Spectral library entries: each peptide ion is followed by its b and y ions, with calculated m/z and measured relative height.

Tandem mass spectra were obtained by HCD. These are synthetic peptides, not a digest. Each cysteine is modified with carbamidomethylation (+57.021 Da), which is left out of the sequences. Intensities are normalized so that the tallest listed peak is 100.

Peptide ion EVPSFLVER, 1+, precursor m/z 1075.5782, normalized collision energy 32
175.119	100	y1
229.118	10	b2
304.162	20	y2
403.230	9	y3
516.314	22	y4
560.271	10	b5
663.382	9	y5
673.356	49	b6
772.424	17	b7
847.467	36	y7
901.467	3	b8
946.536	71	y8

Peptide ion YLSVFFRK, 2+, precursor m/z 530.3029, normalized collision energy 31
277.155	20	b2
299.179	2	y4(2+)
303.214	1	y2
348.713	2	y5(2+)
364.187	6	b3
392.229	10	y6(2+)
448.771	7	y7(2+)
450.282	6	y3
597.351	27	y4
696.419	13	y5
783.451	100	y6
896.535	11	y7

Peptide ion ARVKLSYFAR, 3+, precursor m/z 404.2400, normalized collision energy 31
175.119	90	y1
228.146	17	b2
246.156	29	y2
278.648	2	y4(2+)
284.700	39	b5(2+)
327.214	10	b3
328.216	10	b6(2+)
393.224	100	y3
409.748	2	b7(2+)
455.309	66	b4
556.288	54	y4
568.393	10	b5
643.320	78	y5
655.425	5	b6
756.404	10	y6